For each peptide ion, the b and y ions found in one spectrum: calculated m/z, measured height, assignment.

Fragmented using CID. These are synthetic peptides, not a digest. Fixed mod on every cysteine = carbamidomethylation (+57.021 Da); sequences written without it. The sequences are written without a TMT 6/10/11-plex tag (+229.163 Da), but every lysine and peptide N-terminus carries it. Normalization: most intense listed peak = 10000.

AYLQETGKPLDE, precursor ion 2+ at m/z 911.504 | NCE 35
301.2073(300) [b1] 464.2707(700) [b2] 473.2242(300) [y4] 577.3547(600) [b3]
623.3298(400) [y9++] 675.3951(4399) [b8++] 705.4133(700) [b4] 723.9215(200) [b9++]
780.4635(1300) [b10++] 830.4821(200) [y5] 834.4559(1100) [b5] 837.9770(10000) [b11++]
887.5035(600) [y6] 935.5035(300) [b6] 988.5513(900) [y7] 992.5250(200) [b7]
1117.5939(400) [y8] 1245.6525(200) [y9] 1349.7830(500) [b8] 1358.7365(300) [y10]
1521.7998(300) [y11]

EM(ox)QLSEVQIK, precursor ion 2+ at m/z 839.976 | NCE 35
359.2128(3416) [b1] 376.2757(10000) [y1] 466.7843(975) [y6++] 489.3598(5488) [y2]
506.2482(1464) [b2] 523.3264(488) [y7++] 587.3557(244) [y8++] 617.4184(5244) [y3]
634.3068(1708) [b3] 716.4868(8535) [y4] 747.3909(5000) [b4] 845.5294(1219) [y5]
932.5614(7803) [y6] 963.4655(3779) [b6] 1045.6455(2073) [y7] 1062.5339(4756) [b7]
1173.7041(1951) [y8] 1190.5924(3779) [b8] 1303.6765(6343) [b9] 1320.7395(2805) [y9]

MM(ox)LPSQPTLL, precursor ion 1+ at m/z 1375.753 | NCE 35
443.2864(300) [y4] 508.2461(1000) [b2] 621.3301(3101) [b3] 718.3829(200) [b4]
755.4298(1600) [y7] 805.4150(800) [b5] 868.5139(700) [y8] 933.4735(10000) [b6]
1015.5493(300) [y9] 1030.5262(100) [b7] 1131.5740(1801) [b8] 1244.6581(6401) [b9]

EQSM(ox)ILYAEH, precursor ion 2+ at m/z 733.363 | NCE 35
285.1194(1400) [y2] 356.1565(2600) [y3] 359.2128(500) [b1] 487.2714(900) [b2]
519.2198(3201) [y4] 574.3034(700) [b3] 632.3038(1700) [y5] 721.3388(1300) [b4]
745.3879(300) [y6] 834.4229(3999) [b5] 947.5070(7300) [b6] 979.4553(400) [y8]
1107.5139(200) [y9] 1110.5703(4800) [b7] 1181.6074(3701) [b8] 1310.6500(10000) [b9]

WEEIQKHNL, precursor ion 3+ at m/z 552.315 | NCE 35
246.1448(357) [y2] 370.7345(357) [y4++] 383.2037(1429) [y3] 416.2495(179) [b1]
434.7637(536) [y5++] 491.3058(2679) [y6++] 545.2921(714) [b2] 636.8713(10000) [b6++]
674.3347(3391) [b3] 705.4007(4821) [b7++] 740.4617(1429) [y4] 787.4188(1250) [b4]
868.5202(179) [y5] 915.4774(357) [b5]

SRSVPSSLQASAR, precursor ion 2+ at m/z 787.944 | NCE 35
246.1561(517) [y2] 317.2022(1207) [b1] 333.1881(345) [y3] 404.2252(690) [y4]
465.7639(517) [b7++] 473.3033(3103) [b2] 508.2802(345) [y10++] 522.3060(1035) [b8++]
532.2838(1552) [y5] 551.7962(517) [y11++] 560.3354(2241) [b3] 586.3353(7588) [b9++]
621.8538(6035) [b10++] 629.8467(862) [y12++] 645.3679(1207) [y6] 659.4038(3794) [b4]
665.3698(7412) [b11++] 700.8884(5864) [b12++] 732.3999(1207) [y7] 756.4565(3965) [b5]
819.4319(517) [y8] 843.4886(517) [b6] 916.4847(10000) [y9] 930.5206(1207) [b7]
1015.5531(5000) [y10] 1043.6046(2413) [b8] 1102.5851(8623) [y11] 1171.6632(2413) [b9]
1242.7003(2241) [b10] 1258.6863(345) [y12] 1329.7324(1379) [b11] 1400.7695(7759) [b12]

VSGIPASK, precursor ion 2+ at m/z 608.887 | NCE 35
316.2025(100) [y4++] 329.2386(1700) [b1] 376.2757(1000) [y1] 416.2707(900) [b2]
463.3078(800) [y2] 473.2921(2500) [b3] 534.3448(500) [y3] 586.3762(8301) [b4]
631.3976(10000) [y4] 683.4290(100) [b5] 744.4817(400) [y5] 754.4661(400) [b6]
801.5032(1000) [y6] 841.4981(400) [b7] 888.5352(3401) [y7]

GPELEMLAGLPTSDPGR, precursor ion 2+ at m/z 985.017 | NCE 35
287.1917(100) [b1] 329.1932(8301) [y3] 485.7513(400) [y10++] 513.2870(1500) [b3]
626.3711(900) [b4] 728.8768(100) [y14++] 729.3526(2100) [y7] 755.4137(2400) [b5]
842.4366(400) [y8] 886.4542(2300) [b6] 899.4581(1500) [y9] 970.4952(1100) [y10]
999.5382(2200) [b7] 1070.5753(2900) [b8] 1083.5793(800) [y11] 1127.5968(3101) [b9]
1214.6198(1200) [y12] 1240.6809(6499) [b10] 1343.6624(600) [y13] 1438.7814(300) [b12]
1456.7465(700) [y14] 1525.8134(100) [b13] 1640.8403(10000) [b14] 1682.8418(400) [y16]
1794.9146(100) [b16]

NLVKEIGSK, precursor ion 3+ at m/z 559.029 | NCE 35
344.2131(1400) [b1] 376.2757(1500) [y1] 457.2972(4099) [b2] 463.3078(1100) [y2]
520.3292(6401) [y3] 521.8367(10000) [b5++] 578.3787(6299) [b6++] 606.8895(1500) [b7++]
609.8947(2800) [y7++] 633.4133(3201) [y4] 650.4055(800) [b8++] 666.4368(2900) [y8++]
762.4559(1899) [y5] 1155.7501(200) [b6]

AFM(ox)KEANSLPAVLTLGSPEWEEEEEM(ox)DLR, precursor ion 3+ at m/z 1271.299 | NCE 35
448.2757(179) [b2] 476.7881(179) [b4++] 541.3094(357) [b5++] 595.3112(179) [b3]
633.8495(357) [b7++] 677.3655(893) [b8++] 679.3079(714) [y5] 691.2825(357) [y10++]
733.9075(5000) [b9++] 755.8038(357) [y11++] 782.4339(357) [b10++] 804.3301(1964) [y12++]
808.3505(714) [y6] 817.9525(3572) [b11++] 847.8461(357) [y13++] 867.4866(6606) [b12++]
876.3569(536) [y14++] 924.0287(5894) [b13++] 937.3931(536) [y7] 952.5690(893) [b4]
974.5526(5000) [b14++] 983.4227(536) [y16++] 1031.0946(1608) [b15++] 1039.9648(714) [y17++]
1059.6053(4285) [b16++] 1066.4358(1071) [y8] 1081.6116(893) [b5] 1089.4990(1964) [y18++]
1103.1213(6963) [b17++] 1125.0176(1071) [y19++] 1151.6477(893) [b18++] 1152.6487(893) [b6]
1173.5439(2322) [y20++] 1195.4783(2322) [y9] 1216.1689(4285) [b19++] 1230.0859(3035) [y21++]
1309.2086(714) [b20++] 1330.6234(357) [y23++] 1353.7236(893) [b8] 1366.1420(357) [y24++]
1373.7300(1250) [b21++] 1381.5576(1786) [y10] 1430.6633(536) [y25++] 1438.2512(714) [b22++]
1466.8077(4106) [b9] 1502.7726(1071) [b23++] 1510.6002(714) [y11] 1567.2938(1250) [b24++]
1607.6530(10000) [y12] 1609.2922(893) [y26++] 1631.8152(1071) [b25++] 1634.8976(714) [b11]
1682.8099(357) [y27++] 1694.6851(3572) [y13] 1705.3329(714) [b26++] 1733.9661(1964) [b12]
1751.7065(9287) [y14] 1756.3441(357) [y28++] 1762.8463(3215) [b27++] 1819.3883(1071) [b28++]
1847.0502(893) [b13] 1864.7905(1608) [y15] 1948.0978(536) [b14] 1965.8383(2500) [y16]

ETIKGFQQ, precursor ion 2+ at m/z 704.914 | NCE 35
275.1350(200) [y2] 359.2128(700) [b1] 460.2605(600) [b2] 465.8049(1200) [b4++]
475.2870(1500) [y6++] 494.3156(800) [b5++] 525.8109(100) [y7++] 567.8498(2100) [b6++]
573.3445(700) [b3] 631.8791(10000) [b7++] 836.4828(1000) [y5] 930.6024(300) [b4]
949.5668(400) [y6] 987.6239(200) [b5] 1050.6145(1100) [y7] 1134.6923(400) [b6]
1262.7509(100) [b7]

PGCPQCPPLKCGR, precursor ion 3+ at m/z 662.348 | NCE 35
232.1404(300) [y2] 375.2181(800) [y4++] 384.2444(1100) [b2] 392.1711(800) [y3]
431.7602(700) [y5++] 480.2865(900) [y6++] 528.8129(6899) [y7++] 544.2751(10000) [b3]
608.8282(2400) [y8++] 641.3278(9800) [b4] 672.8575(200) [y9++] 721.3839(7700) [y10++]
749.4290(1000) [y4] 769.3864(3999) [b5] 797.4359(2100) [b10++] 801.3992(1899) [y11++]
829.9100(2400) [y12++] 862.5130(800) [y5] 877.4512(1100) [b11++] 905.9620(4399) [b12++]
929.4171(4800) [b6] 959.5658(2100) [y6] 1056.6185(6299) [y7] 1216.6492(900) [y8]
1236.6067(300) [b9] 1441.7605(1100) [y10] 1601.7911(200) [y11]